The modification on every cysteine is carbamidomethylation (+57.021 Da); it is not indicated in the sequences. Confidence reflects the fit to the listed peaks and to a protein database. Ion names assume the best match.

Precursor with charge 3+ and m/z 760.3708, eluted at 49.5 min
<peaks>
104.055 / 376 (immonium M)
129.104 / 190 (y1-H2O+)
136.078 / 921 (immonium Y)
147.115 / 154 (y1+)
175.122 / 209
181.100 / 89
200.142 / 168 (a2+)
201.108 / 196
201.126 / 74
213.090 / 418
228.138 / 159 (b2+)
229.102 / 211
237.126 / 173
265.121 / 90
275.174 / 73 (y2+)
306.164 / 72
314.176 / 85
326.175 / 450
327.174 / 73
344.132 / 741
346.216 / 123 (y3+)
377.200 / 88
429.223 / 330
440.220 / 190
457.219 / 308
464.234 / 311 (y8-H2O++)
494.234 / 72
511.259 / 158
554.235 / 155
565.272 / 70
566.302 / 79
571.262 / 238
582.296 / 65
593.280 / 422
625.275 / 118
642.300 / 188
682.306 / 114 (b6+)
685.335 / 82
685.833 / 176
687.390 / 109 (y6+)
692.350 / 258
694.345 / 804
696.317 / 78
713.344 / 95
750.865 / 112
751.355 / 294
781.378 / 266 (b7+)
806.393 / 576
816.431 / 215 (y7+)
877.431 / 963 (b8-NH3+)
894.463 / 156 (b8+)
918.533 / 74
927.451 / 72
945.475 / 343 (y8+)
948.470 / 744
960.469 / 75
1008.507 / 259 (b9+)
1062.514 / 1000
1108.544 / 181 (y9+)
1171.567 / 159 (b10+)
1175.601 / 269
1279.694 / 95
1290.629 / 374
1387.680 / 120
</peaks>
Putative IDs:
1. NLMDHAVINYYEENNLAQK [99%]
Modified residues: none; Protein match: Magnesium-transporting ATPase, P-type 1 (mgtA, A0A5F0MDN8); Protein's organism: Carnobacterium divergens; Residues the ladder does not order: N1-L2, M3-A6, N14-L16
Probable second peptide in the scan: MPDLNAANVESAMR/2 at m/z 759.87, with 175.12 y1+ | 229.10 b2+ | 306.16 y2+ | 344.13 b3+ | 377.20 y3+ | 457.22 b4+ | 571.26 b5+ | 593.28 y5+ | 642.30 b6+ | 692.35 y6+ | 713.34 b7+ | 806.39 y7+ | 948.47 y9+ | 1062.51 y10+ | 1175.60 y11+ | 1290.63 y12+ | 1387.68 y13+

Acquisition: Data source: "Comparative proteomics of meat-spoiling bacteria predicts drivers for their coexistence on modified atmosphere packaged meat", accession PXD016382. Conditions of this sample: material: bacterial cells; medium: meat simulation medium; time: exponential growth phase. Enzyme used for proteolysis: trypsin. The spectra come from Q Exactive HF-X, and fragmentation was by HCD.